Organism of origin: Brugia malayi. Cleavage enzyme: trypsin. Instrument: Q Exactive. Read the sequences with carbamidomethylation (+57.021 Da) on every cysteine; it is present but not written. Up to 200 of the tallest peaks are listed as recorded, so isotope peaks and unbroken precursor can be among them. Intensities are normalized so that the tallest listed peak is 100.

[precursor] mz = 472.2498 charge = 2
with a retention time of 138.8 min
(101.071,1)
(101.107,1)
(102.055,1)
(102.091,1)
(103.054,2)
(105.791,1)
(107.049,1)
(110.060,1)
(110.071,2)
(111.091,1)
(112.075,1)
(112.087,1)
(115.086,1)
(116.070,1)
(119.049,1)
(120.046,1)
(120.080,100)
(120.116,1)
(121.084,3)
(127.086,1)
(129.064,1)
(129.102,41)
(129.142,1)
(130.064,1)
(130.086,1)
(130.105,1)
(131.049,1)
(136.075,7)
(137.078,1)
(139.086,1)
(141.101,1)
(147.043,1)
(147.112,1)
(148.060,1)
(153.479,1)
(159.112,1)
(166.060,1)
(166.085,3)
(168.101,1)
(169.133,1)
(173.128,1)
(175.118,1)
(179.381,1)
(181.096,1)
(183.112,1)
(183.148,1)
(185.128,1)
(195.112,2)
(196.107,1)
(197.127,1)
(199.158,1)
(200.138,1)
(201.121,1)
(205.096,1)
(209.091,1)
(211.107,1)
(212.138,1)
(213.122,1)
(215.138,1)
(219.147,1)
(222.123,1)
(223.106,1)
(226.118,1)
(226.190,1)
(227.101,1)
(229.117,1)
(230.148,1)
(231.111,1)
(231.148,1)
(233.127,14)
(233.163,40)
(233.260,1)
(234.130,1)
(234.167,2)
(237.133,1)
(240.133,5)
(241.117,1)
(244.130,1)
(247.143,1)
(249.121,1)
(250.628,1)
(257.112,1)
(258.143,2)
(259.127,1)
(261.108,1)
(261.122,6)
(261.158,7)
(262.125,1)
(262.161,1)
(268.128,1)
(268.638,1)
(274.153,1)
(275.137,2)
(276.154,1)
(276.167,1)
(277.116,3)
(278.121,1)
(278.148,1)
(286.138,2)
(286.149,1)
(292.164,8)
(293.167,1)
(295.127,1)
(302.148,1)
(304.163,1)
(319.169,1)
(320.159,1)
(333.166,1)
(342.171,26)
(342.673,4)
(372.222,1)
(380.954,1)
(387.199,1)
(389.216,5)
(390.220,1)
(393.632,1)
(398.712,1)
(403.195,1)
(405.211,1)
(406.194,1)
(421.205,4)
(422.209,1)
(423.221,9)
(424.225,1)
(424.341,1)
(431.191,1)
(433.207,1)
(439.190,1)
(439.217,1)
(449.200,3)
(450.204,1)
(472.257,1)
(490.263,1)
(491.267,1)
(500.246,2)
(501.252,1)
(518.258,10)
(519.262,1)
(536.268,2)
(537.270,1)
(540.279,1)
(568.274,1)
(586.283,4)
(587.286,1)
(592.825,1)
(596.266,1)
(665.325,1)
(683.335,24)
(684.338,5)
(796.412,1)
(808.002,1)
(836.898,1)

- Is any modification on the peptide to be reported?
  No.

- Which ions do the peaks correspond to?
    166.085 y1 +F
  295.127 y2 +E
  423.221 y3 +K
  586.283 y4 +Y
  683.335 y5 +P
  342.171 y5++
  796.412 y6 +L
  398.712 y6++
  261.158 b2 +FL
  277.116 y2-H2O
  405.211 y3-H2O
  406.194 y3-NH3
  568.274 y4-H2O
  665.325 y5-H2O
  333.166 y5-H2O++
  233.163 a2
  230.148 KE-CO internal
  233.127 PY-CO internal
  240.133 KE-H2O internal
  258.143 KE internal
  261.122 PY internal
  292.164 YK internal
  389.216 PYK internal
  403.195 YKE-H2O internal
  421.205 YKE internal
  518.258 PYKE internal
  101.107 imm K
  102.055 imm E
  120.080 imm F
  136.075 imm Y
  121.084 imm F 13C
  137.078 imm Y 13C
  234.130 PY-CO internal 13C
  234.167 a2 13C
  262.125 PY internal 13C
  262.161 b2 13C
  278.121 y2-H2O 13C
  293.167 YK internal 13C
  342.673 y5++ 13C
  390.220 PYK internal 13C
  422.209 YKE internal 13C
  424.225 y3 13C
  519.262 PYKE internal 13C
  587.286 y4 13C
  684.338 y5 13C

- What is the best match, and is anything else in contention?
  FLPYKEF (confidence 90%)

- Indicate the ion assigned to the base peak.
  The peak at m/z 120.080 is imm F: the immonium ion of phenylalanine.

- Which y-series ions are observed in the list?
  y1, y2, y3, y4, y5 and y6.

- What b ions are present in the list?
  b2.

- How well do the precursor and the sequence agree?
  m/z (calc) = 472.2498; error = -0.1 ppm.